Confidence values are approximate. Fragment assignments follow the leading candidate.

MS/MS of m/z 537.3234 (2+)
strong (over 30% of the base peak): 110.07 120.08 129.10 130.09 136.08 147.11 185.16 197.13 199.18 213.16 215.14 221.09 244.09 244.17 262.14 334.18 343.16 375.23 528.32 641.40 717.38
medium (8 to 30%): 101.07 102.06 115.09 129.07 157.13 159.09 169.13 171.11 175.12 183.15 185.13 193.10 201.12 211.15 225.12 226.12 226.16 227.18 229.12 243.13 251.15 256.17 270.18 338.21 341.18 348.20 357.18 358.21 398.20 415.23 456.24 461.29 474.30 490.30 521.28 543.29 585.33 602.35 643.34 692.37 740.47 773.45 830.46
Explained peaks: y1 +K at 147.11, y2 +P at 244.17, y3 +N at 358.21, y4 +G at 415.23, y5 +I at 528.32, y6 +I at 641.40, y7 +V at 740.47, b2 +YG at 221.09, b3 +L at 334.18, y1-H2O at 129.10, y1-NH3 at 130.09, y2-H2O at 226.16, y3-NH3 at 341.18, y4-NH3 at 398.20, a2 at 193.10, GLV internal at 270.18, Y immonium at 136.08
Shortlist:
- YGLVIIGNPK - secure
Molecular formula: C51H84N12O13; Bond coverage: 8 of 9; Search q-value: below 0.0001; From protein: Regulator of nonsense transcripts 1 homolog (2E4.130, Q9HEH1); Protein positions: 853-862; Species: Neurospora crassa; Residues the ladder does not order: Y1-G2

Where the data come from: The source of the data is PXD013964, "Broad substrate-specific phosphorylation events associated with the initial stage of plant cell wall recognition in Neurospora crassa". Taxon: Neurospora crassa. Experimental condition: strain: FGSC 2489; genotype: wild type; medium: Vogel's salts, pre-grown on 2% sucrose; treatment: cellobiose; dose: 0.5%; time: 2 minute. The peptides result from digestion with trypsin. Spectra were acquired on Q Exactive.